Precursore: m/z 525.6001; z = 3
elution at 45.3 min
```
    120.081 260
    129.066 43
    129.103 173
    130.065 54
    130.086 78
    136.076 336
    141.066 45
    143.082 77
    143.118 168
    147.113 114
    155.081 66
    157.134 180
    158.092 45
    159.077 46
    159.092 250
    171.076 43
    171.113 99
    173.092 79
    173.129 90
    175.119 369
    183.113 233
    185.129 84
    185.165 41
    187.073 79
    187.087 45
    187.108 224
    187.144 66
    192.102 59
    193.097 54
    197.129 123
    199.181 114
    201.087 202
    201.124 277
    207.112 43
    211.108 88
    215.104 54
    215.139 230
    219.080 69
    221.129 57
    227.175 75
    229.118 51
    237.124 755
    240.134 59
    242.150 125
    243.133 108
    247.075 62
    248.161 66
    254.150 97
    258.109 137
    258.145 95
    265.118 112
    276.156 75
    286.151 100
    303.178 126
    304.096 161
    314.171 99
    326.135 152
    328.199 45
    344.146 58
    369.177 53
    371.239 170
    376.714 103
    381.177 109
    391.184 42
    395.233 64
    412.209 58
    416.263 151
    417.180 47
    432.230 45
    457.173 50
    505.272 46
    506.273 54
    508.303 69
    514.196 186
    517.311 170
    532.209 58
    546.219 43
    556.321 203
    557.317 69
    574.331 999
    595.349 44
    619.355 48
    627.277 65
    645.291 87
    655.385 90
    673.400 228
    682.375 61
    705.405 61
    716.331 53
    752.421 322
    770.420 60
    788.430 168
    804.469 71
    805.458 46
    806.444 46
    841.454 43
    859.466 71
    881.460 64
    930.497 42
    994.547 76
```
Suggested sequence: EVDMGLAADVGTLQR
Confidence: 0.99
PTMs: none
Chemical formula: C65H111N19O24S
Monoisotopic mass: 1573.7770 Da
Precursor error: +0.9 ppm
Bonds covered: 12 of 14
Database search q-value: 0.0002
Protein: Delta(3,5)-Delta(2,4)-dienoyl-CoA isomerase, mitochondrial (Ech1, O35459)
Observed mass: 1573.778 Da
Assignments:
y5: 574.33
y1: 175.12
a2: 201.12
y6: 673.40
y5-H2O: 556.32
b5-H2O: 514.20
y4: 517.31
y7: 788.43
DMG internal: 304.10
b3-H2O: 326.14
y3: 416.26
AAD internal: 258.11
y2: 303.18
GLA internal: 242.15
y2-NH3: 286.15
VGT internal: 258.15
y6-H2O: 655.39
b2-H2O: 211.11
b6: 645.29
y8: 859.47
b6-H2O: 627.28
y7-H2O: 770.42
VGT-H2O internal: 240.13
b3: 344.15
b5: 532.21
b7: 716.33
b2: 229.12
b4-H2O: 457.17
DMGL internal: 417.18
y1-NH3: 158.09
y6-H2O++: 328.20
y8-H2O: 841.45
y9: 930.50
Probably mixed in: TYAEILEPFHPVR, charge 3, m/z 524.61; its peaks: b2 265.12, y3 371.24, y4 508.30, y6 752.42, y7 881.46, y8 994.55

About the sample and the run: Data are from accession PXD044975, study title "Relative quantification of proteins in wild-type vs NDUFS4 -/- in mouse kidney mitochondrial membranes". Taxonomy: Mus musculus. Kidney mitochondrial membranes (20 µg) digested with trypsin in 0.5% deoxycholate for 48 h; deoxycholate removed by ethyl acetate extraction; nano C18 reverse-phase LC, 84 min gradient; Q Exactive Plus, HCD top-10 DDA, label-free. Digestion protease: trypsin. MS2 fragmentation method: HCD.